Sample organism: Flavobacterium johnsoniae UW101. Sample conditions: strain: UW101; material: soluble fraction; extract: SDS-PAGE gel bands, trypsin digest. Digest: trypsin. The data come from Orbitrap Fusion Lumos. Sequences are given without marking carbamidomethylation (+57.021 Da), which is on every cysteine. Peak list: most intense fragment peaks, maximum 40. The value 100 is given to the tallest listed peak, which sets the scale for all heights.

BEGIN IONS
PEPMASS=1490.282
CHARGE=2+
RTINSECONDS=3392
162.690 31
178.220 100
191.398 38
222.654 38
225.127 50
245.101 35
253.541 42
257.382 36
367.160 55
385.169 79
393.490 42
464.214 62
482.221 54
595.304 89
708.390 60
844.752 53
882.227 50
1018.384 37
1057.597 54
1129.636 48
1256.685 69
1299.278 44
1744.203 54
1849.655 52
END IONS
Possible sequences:
1. (+26)-VGDSPIIGAGLFLDNEVGAAAATGLGEAVIR - 0.40
2. something else - 0.60
Peak annotations: b4-18 = 367.160, b4 = 385.169, b5-18 = 464.214, b5 = 482.221, b6 = 595.304, b7 = 708.390, y11 = 1057.597, y14 = 1256.685